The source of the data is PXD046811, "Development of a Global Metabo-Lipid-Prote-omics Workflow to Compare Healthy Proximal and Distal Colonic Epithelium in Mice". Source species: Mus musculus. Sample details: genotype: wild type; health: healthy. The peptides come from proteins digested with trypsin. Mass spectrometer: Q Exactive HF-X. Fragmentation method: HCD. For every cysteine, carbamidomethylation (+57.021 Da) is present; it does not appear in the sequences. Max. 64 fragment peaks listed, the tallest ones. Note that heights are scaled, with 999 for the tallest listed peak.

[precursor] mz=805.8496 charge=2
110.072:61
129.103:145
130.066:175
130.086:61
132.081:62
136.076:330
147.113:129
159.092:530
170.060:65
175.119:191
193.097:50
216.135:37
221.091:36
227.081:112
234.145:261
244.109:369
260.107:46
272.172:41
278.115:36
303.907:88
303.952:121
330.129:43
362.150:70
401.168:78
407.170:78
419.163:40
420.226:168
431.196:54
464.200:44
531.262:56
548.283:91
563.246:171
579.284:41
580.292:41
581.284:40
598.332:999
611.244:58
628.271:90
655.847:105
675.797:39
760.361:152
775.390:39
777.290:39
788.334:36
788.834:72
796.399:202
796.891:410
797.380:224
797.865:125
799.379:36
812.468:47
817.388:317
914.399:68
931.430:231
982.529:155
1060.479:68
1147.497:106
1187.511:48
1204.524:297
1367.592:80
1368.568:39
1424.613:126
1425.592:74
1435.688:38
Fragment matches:
mz,ion
147.113,y1
234.145,y2
420.226,y3
548.283,y4
760.361,y6
817.388,y7
931.430,y8
1060.479,y9
1147.497,y10
1204.524,y11
1367.592,y12
1424.613,y13
244.109,b2
407.170,b3
464.200,b4
129.103,y1-H2O
130.086,y1-NH3
216.135,y2-H2O
531.262,y4-NH3
799.379,y7-H2O
914.399,y8-NH3
1187.511,y11-NH3
777.290,b7-NH3
193.097,internal GY-CO
221.091,internal GY
278.115,internal GYG
136.076,imm(Y)
159.092,imm(W)
Candidate sequences: {"WGYGSENGPDQWSK": "very strong"}
Formula: C72H95N19O24
Monoisotopic mass: 1609.6797 Da
Error: +3.0 ppm
Intensity explained: 48%
Bond coverage: 12 of 13
Observed mass: 1609.685 Da